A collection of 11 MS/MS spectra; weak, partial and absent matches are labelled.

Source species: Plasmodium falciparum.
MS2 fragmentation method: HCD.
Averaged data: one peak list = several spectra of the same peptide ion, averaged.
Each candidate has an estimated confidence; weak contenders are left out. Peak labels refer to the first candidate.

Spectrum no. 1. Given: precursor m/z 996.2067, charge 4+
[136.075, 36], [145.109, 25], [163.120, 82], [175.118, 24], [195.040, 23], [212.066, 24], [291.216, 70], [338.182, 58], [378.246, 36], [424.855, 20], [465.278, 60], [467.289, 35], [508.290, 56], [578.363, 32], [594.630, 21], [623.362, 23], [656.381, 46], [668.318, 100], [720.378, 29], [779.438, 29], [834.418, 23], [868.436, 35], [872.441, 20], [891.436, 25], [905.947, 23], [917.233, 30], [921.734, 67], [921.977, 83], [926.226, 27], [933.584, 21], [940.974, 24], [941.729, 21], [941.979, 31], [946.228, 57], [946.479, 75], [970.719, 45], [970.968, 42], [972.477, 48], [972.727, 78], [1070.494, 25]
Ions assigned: y5 (668.318), y2 (338.182), y4 (508.290), imm(Y) (136.075), b4 2+ (467.289), y7 (868.436), b8 2+ (720.378), whole tag (145.109), y9 (1070.494), b11 2+ (891.436), y1 (175.118), b12 2+ (940.974), b10 2+ (834.418), b11 3+ (594.630), b4 (933.584)
ID: [iTRAQ4plex]-K[iTRAQ4plex]K[iTRAQ4plex]EDYNNDNNNVDNMNNSNNQSDSIC[Carbamidomethyl]GIYR
Conf.: fairly confident
Modified residues: an iTRAQ 4-plex tag on the N-terminus, an iTRAQ 4-plex tag on K1, an iTRAQ 4-plex tag on K2 and carbamidomethylation on C26 | Residues the ladder does not order: K1-D4, Y5-D8, D13-Q21, S22-D23, S24-I25, G27-I28

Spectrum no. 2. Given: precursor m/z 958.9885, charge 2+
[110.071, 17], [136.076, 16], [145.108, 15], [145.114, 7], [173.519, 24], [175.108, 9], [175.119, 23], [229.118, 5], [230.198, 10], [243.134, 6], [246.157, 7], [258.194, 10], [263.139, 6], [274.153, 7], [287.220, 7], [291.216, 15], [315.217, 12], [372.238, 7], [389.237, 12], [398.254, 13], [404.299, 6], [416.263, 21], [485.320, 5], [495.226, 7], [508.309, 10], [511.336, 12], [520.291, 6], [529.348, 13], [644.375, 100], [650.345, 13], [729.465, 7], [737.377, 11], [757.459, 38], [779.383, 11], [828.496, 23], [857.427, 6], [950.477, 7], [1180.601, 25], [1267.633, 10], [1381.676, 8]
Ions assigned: y10 (1180.601), y1 (175.119), imm(Y) (136.076), whole tag (145.108), b4 (650.345), b2 (389.237), b5 (737.377), a1 (230.198), b1 (258.194), y11 (1267.633), a3 (508.309), y12 (1381.676), precursor-NH3 2+ (950.477)
ID: [iTRAQ4plex]-LMFNSPGFVEYVVDR
Conf.: fairly confident
Modified residues: an iTRAQ 4-plex tag on the N-terminus | Residues the ladder does not order: P6-D14

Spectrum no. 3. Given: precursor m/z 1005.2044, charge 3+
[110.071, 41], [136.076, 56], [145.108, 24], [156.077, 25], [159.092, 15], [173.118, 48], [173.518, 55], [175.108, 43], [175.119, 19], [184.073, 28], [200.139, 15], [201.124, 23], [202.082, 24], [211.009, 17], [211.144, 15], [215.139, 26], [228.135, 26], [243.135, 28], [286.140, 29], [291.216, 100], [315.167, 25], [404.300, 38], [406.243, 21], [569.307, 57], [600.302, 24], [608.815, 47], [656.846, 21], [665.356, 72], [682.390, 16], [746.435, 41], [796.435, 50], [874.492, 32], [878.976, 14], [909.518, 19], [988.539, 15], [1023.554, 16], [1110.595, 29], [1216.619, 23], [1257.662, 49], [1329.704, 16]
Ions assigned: y1 (291.216), y3 (569.307), imm(Y) (136.076), y5 (796.435), y9 (1257.662), b5 (746.435), b6 (874.492), y8 (1110.595), SN-H2O internal (184.073), NL internal (228.135), ISN internal (315.167), whole tag (145.108), SN internal (202.082), IS internal (201.124), b9 (1216.619), y2 (406.243), y6 (909.518), y4 (682.390), y7 (1023.554), b10 (1329.704), b7 (988.539), NL-CO internal (200.139)
ID: [iTRAQ4plex]-INLNFQNNNIISNIFSNINIYDK[iTRAQ4plex]
Conf.: confident
Modified residues: an iTRAQ 4-plex tag on the N-terminus and an iTRAQ 4-plex tag on K23 | Residues the ladder does not order: I1-F5, I11-I14

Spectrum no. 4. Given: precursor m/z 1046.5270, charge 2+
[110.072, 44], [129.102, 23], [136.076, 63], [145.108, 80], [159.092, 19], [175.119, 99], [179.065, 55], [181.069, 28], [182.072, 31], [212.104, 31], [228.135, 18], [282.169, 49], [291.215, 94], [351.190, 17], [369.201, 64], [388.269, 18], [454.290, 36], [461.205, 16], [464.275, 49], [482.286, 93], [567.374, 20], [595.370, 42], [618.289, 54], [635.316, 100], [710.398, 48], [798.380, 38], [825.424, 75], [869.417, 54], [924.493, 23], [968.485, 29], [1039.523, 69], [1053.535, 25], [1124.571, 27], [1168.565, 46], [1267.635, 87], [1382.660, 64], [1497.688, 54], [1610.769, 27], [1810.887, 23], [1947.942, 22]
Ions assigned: y5 (635.316), y1 (175.119), b3 (482.286), y11 (1267.635), whole tag (145.108), b6 (825.424), y9 (1039.523), b2 (369.201), y12 (1382.660), imm(Y) (136.076), y5-NH3 (618.289), y7 (869.417), y13 (1497.688), b3-H2O (464.275), b1 (282.169), b5 (710.398), y10 (1168.565), imm(H) (110.072), b4 (595.370), y6 (798.380), a3 (454.290), y8 (968.485), b9 (1124.571), y14 (1610.769), b8 (1053.535), y16 (1810.887), b7 (924.493), a4 (567.374), b2-H2O (351.190), PSFE internal (461.205)
ID: [iTRAQ4plex]-HSLIDDVEAVAYPSFER
Conf.: confident
Modified residues: an iTRAQ 4-plex tag on the N-terminus | Residues the ladder does not order: P13-E16

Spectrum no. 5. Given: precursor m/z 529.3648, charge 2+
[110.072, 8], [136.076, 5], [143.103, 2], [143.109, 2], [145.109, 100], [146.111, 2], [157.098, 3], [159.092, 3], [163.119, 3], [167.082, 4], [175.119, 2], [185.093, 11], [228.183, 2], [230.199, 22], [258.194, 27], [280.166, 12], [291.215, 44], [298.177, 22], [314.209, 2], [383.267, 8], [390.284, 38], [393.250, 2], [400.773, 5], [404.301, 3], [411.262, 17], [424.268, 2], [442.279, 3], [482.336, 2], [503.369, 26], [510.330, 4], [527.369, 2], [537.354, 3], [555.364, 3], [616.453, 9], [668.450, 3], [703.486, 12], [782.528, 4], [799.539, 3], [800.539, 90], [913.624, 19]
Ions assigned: whole tag (145.109), y6 (800.539), y1 (291.215), y2 (390.284), b1 (258.194), y3 (503.369), PSI internal (298.177), a1 (230.199), PSII internal (411.262), y5 (703.486), PSI-H2O internal (280.166), PS internal (185.093), y4 (616.453), y6 2+ (400.773), PSIIV internal (510.330), y6-H2O (782.528), PS-H2O internal (167.082), b3 (442.279), b4 (555.364), b4-H2O (537.354), PS-CO internal (157.098), b5 (668.450), whole tag iso1 (146.111), b3-H2O (424.268), a4 (527.369), SII internal (314.209)
ID: [iTRAQ4plex]-LPSIIVK[iTRAQ4plex]
Conf.: confident
Modified residues: an iTRAQ 4-plex tag on the N-terminus and an iTRAQ 4-plex tag on K7 | Residues the ladder does not order: none

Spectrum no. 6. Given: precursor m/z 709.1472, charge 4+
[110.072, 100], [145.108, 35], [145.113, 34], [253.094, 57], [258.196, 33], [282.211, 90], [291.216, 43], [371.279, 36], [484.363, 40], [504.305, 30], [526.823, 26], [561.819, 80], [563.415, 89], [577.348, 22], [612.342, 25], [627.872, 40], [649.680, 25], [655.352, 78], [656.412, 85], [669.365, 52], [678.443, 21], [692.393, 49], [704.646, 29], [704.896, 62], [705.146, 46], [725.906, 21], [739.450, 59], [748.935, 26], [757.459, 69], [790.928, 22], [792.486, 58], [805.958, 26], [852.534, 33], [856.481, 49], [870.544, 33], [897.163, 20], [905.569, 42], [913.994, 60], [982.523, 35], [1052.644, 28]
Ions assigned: imm(H) (110.072), y2 2+ (282.211), y2 (563.415), b5 (656.412), b9 2+ (561.819), y14 3+ (655.352), b6 (757.459), precursor-NH3 4+ (704.896), y13 2+ (913.994), b6-H2O (739.450), y4 (792.486), HD internal (253.094), b11 2+ (669.365), y9 2+ (692.393), y12 2+ (856.481), precursor-NH3 4+ iso1 (705.146), y1 (291.216), y5 (905.569), y8 2+ (627.872), b3 (484.363), b2 (371.279), y14 2+ (982.523), whole tag (145.108), b1 (258.196), b7 (870.544), b7-H2O (852.534), b8 2+ (504.305), precursor-H2O 4+ (704.646), y6 (1052.644), y10 2+ (748.935), y6 2+ (526.823), y11 2+ (805.958), b10 2+ (612.342), y7 2+ (577.348), b12 2+ (725.906), y3 (678.443)
ID: [iTRAQ4plex]-ILLGDTLHDTNIETTFLNDK[iTRAQ4plex]K[iTRAQ4plex]
Conf.: confident
Modified residues: an iTRAQ 4-plex tag on the N-terminus, an iTRAQ 4-plex tag on K20 and an iTRAQ 4-plex tag on K21 | Residues the ladder does not order: G4-D5

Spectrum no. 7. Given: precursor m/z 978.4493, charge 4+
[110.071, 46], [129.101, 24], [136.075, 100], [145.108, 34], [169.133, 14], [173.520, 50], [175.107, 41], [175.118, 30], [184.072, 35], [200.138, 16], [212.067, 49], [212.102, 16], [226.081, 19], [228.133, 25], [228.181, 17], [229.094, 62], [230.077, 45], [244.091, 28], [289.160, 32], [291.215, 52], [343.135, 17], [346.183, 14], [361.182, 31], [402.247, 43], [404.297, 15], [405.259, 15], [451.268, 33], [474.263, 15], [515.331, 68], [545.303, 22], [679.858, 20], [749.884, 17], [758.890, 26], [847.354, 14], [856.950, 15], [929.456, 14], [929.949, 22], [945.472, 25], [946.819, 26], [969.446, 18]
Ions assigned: y4 (515.331), y3 (402.247), whole tag (145.108), b5 2+ (451.268), y2 (289.160), y1 (175.118), b11 2+ (758.890), b9 2+ (679.858), NNN internal (343.135), b11-H2O 2+ (749.884), b13 2+ (856.950)
ID: [iTRAQ4plex]-K[iTRAQ4plex]NIQEVNEDTGPVNEQS[Phospho]DDDNNNNMNVIINR
Conf.: leaning
Other candidates: [iTRAQ4plex]-K[iTRAQ4plex]NIQEVNEDT[Phospho]GPVNEQSDDDNNNNMNVIINR (doubtful)
These differ only in where the modification sits.

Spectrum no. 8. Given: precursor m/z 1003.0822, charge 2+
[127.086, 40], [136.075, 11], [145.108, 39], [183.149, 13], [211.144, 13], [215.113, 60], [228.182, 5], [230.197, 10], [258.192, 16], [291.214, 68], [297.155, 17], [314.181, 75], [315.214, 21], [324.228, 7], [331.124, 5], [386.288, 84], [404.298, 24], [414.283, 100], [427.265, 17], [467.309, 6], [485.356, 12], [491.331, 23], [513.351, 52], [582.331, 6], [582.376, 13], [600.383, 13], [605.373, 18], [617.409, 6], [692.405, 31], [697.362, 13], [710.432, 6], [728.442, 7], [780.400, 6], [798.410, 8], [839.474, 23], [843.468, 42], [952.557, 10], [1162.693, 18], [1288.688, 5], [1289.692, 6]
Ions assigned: b3 (414.283), a3 (386.288), y1 (291.214), b4 (513.351), b7 (843.468), whole tag (145.108), y5 (692.405), y2 (404.298), y3 (491.331), y6 (839.474), b2 (315.214), y9 (1162.693), y4 (605.373), b1 (258.192), PL internal (211.144), b5 (600.383), b5-H2O (582.376), PL-CO internal (183.149), a4 (485.356), a1 (230.197), y7 (952.557), PLL internal (324.228), b6 (728.442), b6-H2O (710.432), SQD internal (331.124)
ID: [iTRAQ4plex]-IGVVSQDPLLFSNSIK[iTRAQ4plex]
Conf.: confident
Modified residues: an iTRAQ 4-plex tag on the N-terminus and an iTRAQ 4-plex tag on K16 | Residues the ladder does not order: P8-L9

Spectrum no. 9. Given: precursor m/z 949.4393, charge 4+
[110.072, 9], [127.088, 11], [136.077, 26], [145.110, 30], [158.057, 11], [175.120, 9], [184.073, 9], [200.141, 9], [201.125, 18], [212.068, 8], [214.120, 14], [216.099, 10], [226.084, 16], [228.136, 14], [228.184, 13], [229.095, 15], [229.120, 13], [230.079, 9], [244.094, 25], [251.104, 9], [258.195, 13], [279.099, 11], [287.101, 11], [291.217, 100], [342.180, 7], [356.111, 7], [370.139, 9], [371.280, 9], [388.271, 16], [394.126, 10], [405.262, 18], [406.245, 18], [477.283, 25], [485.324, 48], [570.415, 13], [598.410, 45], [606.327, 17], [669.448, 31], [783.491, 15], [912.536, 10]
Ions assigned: y1 (291.217), b3 (485.324), b4 (598.410), b5 (669.448), whole tag (145.110), imm(Y) (136.077), y3 (477.283), NE internal (244.094), y2 (406.245), DL-CO internal (201.125), y4 (606.327), NE-H2O internal (226.084), b6 (783.491), NN internal (229.095), LN internal (228.136), DL internal (229.120), b1 (258.195), a4 (570.415), DY internal (279.099), DYD internal (394.126), NE-CO internal (216.099), b7 (912.536), b2 (371.280), LN-CO internal (200.141), ND internal (230.079), DY-CO internal (251.104), INN internal (342.180)
ID: [iTRAQ4plex]-ILNLANEQNEEDLDYDINNINDDNNEEADK[iTRAQ4plex]
Conf.: fairly confident
Modified residues: an iTRAQ 4-plex tag on the N-terminus and an iTRAQ 4-plex tag on K30 | Residues the ladder does not order: Q8-E26

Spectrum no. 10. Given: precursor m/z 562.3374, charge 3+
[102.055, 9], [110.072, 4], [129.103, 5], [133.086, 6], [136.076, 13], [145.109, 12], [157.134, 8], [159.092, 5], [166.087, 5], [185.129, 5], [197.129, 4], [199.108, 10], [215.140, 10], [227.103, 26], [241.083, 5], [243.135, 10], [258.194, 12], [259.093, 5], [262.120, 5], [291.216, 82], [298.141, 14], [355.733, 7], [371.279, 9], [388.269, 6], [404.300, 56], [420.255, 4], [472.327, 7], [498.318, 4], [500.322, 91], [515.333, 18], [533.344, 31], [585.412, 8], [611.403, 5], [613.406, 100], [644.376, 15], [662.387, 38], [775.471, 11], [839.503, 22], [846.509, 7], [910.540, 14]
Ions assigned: b4 (613.406), b3 (500.322), y1 (291.216), y2 (404.300), y4 (662.387), y3 (533.344), PE internal (227.103), b6 (839.503), y3-H2O (515.333), y4-H2O (644.376), PEA internal (298.141), b7 (910.540), whole tag (145.109), b1 (258.194), y5 (775.471), LE internal (243.135), LE-CO internal (215.140), PE-CO internal (199.108), b2 (371.279), imm(E) (102.055), a4 (585.412), AL-CO internal (157.134), a3 (472.327), y6 (846.509), AL internal (185.129), EE internal (259.093), EE-H2O internal (241.083)
ID: [iTRAQ4plex]-LLEIPEALEELK[iTRAQ4plex]
Conf.: confident
Modified residues: an iTRAQ 4-plex tag on the N-terminus and an iTRAQ 4-plex tag on K12 | Residues the ladder does not order: P5-E6

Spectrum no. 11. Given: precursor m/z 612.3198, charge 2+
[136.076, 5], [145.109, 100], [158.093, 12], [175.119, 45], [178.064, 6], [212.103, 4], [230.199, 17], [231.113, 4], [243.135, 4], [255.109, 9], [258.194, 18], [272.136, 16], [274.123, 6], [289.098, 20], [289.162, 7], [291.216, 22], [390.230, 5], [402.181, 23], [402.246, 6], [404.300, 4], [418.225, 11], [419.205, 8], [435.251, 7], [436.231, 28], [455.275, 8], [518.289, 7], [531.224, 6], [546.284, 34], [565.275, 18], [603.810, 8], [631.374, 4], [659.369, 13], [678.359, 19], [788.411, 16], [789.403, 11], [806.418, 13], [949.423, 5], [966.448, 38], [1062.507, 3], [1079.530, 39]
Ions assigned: whole tag (145.109), y1 (175.119), y7 (966.448), b3 (546.284), y3 (436.231), C[Carbamidomethyl]QI internal (402.181), C[Carbamidomethyl]Q internal (289.098), y5 (678.359), y4 (565.275), b1 (258.194), a1 (230.199), y2-NH3 (272.136), b5 (788.411), b4 (659.369), y6 (806.418), y1-NH3 (158.093), b2 (418.225), b5 iso1 (789.403), y3-NH3 (419.205), precursor-NH3 2+ (603.810), a3 (518.289), y2 (289.162), C[Carbamidomethyl]QIE internal (531.224), y7-NH3 (949.423), a2 (390.230), a4 (631.374), IE internal (243.135)
ID: [iTRAQ4plex]-LC[Carbamidomethyl]QIEFNR
Conf.: confident
Modified residues: an iTRAQ 4-plex tag on the N-terminus and carbamidomethylation on C2 | Residues the ladder does not order: none